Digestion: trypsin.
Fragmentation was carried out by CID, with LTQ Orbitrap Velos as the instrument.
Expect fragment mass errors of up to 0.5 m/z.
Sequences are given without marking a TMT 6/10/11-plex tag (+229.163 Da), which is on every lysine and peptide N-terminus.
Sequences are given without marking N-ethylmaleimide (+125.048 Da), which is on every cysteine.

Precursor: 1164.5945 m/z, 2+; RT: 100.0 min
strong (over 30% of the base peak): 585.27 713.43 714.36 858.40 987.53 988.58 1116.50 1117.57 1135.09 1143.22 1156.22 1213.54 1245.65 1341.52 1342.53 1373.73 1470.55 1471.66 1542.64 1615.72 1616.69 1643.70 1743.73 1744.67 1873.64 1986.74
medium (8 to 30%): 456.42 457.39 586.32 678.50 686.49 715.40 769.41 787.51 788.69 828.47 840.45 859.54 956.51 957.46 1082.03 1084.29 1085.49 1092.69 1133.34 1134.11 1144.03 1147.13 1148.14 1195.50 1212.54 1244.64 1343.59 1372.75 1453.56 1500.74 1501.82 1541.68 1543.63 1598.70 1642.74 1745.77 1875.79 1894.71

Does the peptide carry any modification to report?
No, none to report.

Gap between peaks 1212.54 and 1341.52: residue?
They sit 128.98 apart, and that matches glutamate (E) (residue mass 129.04).

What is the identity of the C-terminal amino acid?
Arginine (R).

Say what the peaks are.
713.43 → y_5
1615.72 → b_12
585.27 → b_3
1116.50 → b_8
1470.55 → y_11
1471.66 → y_11 isotope
1117.57 → b_8 isotope
987.53 → b_7
1743.73 → y_14
858.40 → b_6
1341.52 → y_10
1541.68 → y_12
1372.75 → b_10
840.45 → b_6-H2O
1212.54 → y_9
1642.74 → y_13
586.32 → b_3 isotope
1244.64 → b_9
686.49 → b_4
1453.56 → y_11-NH3
1598.70 → b_12-NH3
456.42 → b_2
1195.50 → y_9-NH3
828.47 → y_6
956.51 → y_7
1500.74 → b_11
769.41 → b_5-H2O
787.51 → b_5
1501.82 → b_11 isotope
1875.79 → b_14-H2O

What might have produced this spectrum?
LLETTAEEQQQDFMFLR - almost certain

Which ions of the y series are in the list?
y5, y6, y7, y9, y10, y11, y12, y13 and y14.

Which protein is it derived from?
tRNA methyltransferase 10 homolog C (Trmt10c, Q3UFY8), residues 160 to 176.